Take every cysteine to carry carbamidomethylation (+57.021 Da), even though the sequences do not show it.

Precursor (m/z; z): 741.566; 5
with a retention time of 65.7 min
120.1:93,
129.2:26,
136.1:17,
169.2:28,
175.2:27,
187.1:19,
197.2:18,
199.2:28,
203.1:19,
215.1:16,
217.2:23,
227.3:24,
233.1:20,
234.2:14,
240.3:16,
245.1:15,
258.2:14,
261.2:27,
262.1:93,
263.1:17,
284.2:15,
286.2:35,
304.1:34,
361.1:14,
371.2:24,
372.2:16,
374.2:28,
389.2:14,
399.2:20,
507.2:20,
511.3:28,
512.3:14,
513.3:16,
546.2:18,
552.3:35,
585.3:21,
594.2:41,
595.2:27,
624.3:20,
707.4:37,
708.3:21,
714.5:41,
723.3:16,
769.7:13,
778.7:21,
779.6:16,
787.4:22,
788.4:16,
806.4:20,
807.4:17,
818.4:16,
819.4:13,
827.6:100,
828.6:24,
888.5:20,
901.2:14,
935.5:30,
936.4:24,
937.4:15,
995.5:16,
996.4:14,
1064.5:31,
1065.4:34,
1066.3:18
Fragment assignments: 175.2 y1 +R, 374.2 y3 +AQ, 511.3 y4 +H, 624.3 y5 +L, 787.4 y6 +Y, 888.5 y7 +T, 513.3 y8^2 +H, 714.5 y12^2, 827.6 y14^2 +PE, 262.1 b2 +FN, 361.1 b3 +V, 286.2 y2-17, 245.1 b2-17, 120.1 immonium F, 136.1 immonium Y
Possible peptides: {"FNVPVSDADIEKLPYITFPEGSEEHTYLHAQR isolated at M+1": "fairly high, 85%"}
Calculated mass: 3701.8002 Da
Intensity explained: 35%
Backbone bonds with an ion: 11 of 31
Source protein: Pyruvate dehydrogenase E1 component (aceE, P0AFG9)
Organism: Escherichia coli
Observed mass: 3702.794 Da (M+1 peak)

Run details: Species of origin: Escherichia coli. Overnight Mueller-Hinton II broth cultures pelleted; lysis in deoxycholate buffer with heat and sonication, reduction, alkylation, acetone precipitation, trypsin digestion; nano-LC C18 90-min gradient, Orbitrap Fusion Lumos DDA, HCD with ion trap MS/MS. Sample details: material: cell pellet; medium: Mueller-Hinton II broth; time: overnight culture. Enzymatic digestion was performed using trypsin. Acquired on Orbitrap Fusion Lumos with HCD. Fragment masses are of low resolution, good to about 0.5 m/z.